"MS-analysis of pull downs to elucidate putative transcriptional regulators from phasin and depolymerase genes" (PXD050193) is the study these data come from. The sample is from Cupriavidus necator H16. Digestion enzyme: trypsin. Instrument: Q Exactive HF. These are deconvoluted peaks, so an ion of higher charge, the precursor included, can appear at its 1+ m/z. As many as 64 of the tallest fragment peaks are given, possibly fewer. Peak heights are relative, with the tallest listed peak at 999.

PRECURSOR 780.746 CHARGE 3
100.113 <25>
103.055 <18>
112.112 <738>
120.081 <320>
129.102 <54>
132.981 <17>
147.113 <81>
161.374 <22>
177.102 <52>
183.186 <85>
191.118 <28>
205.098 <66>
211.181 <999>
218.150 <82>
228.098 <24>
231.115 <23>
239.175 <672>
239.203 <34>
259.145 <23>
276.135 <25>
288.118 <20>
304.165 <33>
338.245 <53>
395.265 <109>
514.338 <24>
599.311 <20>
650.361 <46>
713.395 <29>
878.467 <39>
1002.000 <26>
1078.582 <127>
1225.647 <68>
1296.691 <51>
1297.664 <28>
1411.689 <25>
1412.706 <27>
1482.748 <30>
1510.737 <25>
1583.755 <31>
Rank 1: [Delta:H(2)C(2)]-VLVGFAGSTADAFSLLDRFEAK - 0.90
Theoretical neutral mass: 2339.2161 Da | Bonds covered: 11 of 21 | Observed mass: 2339.216 Da | Residues whose order the peaks leave open: V1-L2, F5-T9, A10-D11, S14-L15, L16-D17, R18-E20
Peak identities: {"y1 +K": 147.113, "y2 +A": 218.150, "y5 +RFE": 650.361, "y7 +LD": 878.467, "y9 +SL": 1078.582, "y10 +F": 1225.647, "y11 +A": 1296.691, "y13 +AD": 1482.748, "y19++": 1002.000, "b2 +[Delta:H(2)C(2)]-VL": 239.175, "b3 +V": 338.245, "b4 +G": 395.265, "y1-H2O": 129.102, "a2": 211.181, "int. GF-CO": 177.102, "int. GF": 205.098, "int. GFA": 276.135, "int. TAD": 288.118, "int. VGF": 304.165, "immonium F": 120.081}